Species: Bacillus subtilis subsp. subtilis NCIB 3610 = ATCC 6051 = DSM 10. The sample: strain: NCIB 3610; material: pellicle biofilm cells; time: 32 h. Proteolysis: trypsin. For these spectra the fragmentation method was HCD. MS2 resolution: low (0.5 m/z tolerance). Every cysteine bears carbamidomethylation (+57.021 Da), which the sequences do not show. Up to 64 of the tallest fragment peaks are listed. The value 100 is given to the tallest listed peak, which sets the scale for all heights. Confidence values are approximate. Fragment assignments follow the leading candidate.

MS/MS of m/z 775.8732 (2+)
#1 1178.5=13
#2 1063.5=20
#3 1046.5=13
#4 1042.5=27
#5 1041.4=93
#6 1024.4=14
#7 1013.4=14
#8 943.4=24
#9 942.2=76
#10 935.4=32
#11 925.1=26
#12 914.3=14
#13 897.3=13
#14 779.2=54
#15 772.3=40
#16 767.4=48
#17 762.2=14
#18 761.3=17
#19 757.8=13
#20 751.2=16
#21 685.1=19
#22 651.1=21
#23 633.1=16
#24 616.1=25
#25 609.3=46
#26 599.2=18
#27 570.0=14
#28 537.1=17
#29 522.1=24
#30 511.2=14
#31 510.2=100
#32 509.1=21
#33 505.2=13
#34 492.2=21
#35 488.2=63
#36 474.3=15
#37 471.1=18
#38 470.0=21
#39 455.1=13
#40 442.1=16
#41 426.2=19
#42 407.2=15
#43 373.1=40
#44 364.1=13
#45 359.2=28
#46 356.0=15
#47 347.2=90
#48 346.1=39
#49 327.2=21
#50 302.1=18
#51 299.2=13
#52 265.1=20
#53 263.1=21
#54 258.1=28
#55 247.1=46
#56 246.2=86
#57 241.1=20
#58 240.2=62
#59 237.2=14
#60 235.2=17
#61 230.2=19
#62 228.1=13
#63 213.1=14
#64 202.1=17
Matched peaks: 246.2 is y2 +VK, 347.2 is y3 +T, 510.2 is y4 +Y, 609.3 is y5 +V, 772.3 is y6 +Y, 935.4 is y7 +Y, 1063.5 is y8 +Q, 1178.5 is y9 +D, 258.1 is b2 +KE, 373.1 is b3 +D, 488.2 is b4 +D, 616.1 is b5 +Q, 779.2 is b6 +Y, 942.2 is b7 +Y, 1041.4 is b8 +V, 228.1 is y2-H2O, 492.2 is y4-H2O, 1046.5 is y8-NH3, 356.0 is b3-NH3, 470.0 is b4-H2O, 599.2 is b5-NH3, 761.3 is b6-H2O, 1024.4 is b8-NH3, 914.3 is a7, 511.2 is y4+i, 943.4 is b7+i, 1042.5 is b8+i
Best hit: KEDDQYYVYTVK - 99%
Mods: none | Formula: C71H103N15O24 | Monoisotopic mass: 1549.7300 Da | Share of listed intensity explained: 57% | Source protein: Putative efflux system component YknX (yknX, O31710) | Residues: 319-330 | Residues the ladder does not order: K1-E2, V11-K12